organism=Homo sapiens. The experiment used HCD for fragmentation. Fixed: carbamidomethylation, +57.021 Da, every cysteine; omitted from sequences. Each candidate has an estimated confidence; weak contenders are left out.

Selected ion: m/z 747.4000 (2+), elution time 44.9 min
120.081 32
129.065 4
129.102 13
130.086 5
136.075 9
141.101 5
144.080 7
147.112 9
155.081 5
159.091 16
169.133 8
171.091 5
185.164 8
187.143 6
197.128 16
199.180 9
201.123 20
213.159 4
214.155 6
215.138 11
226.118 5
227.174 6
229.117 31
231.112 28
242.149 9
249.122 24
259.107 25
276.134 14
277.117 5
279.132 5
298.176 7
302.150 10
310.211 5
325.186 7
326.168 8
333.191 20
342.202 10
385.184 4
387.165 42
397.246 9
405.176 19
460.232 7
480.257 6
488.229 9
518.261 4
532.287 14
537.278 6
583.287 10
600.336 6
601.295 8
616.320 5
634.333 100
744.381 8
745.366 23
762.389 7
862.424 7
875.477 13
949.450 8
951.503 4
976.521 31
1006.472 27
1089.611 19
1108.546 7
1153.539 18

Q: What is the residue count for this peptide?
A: 12 amino acid residues.

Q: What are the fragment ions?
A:
y1 +K	147.11
y2 +W	333.19
y3 +F	480.26
y4 +G	537.28
y5 +P	634.33
y6 +Q	762.39
y7 +L	875.48
y8 +T	976.52
y9 +L	1089.61
b2 +EF	277.12
b3 +Q	405.18
b4 +L	518.26
y1-H2O	129.10
y1-NH3	130.09
y6-NH3	745.37
y10-H2O^2+	600.34
b2-H2O	259.11
b3-H2O	387.17
b5-H2O	601.30
a2	249.12
internal-PG	155.08
internal-LT-CO	187.14
internal-LT-H2O	197.13
internal-QL-CO	214.16
internal-LT	215.14
internal-QP	226.12
internal-QL	242.15
internal-FQ	276.13
internal-PGF	302.15
internal-PGFW	488.23
F immonium	120.08
W immonium	159.09

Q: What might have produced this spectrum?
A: EFQLTLQPGFWK (confidence 0.90)
Probable second peptide in the scan: DLLFGSGSWPRPY (2+, m/z 747.87): b2 229.12, y2 279.13, b3 342.20, y4 532.29, y7 862.42, y8 949.45, y9 1006.47, y10 1153.54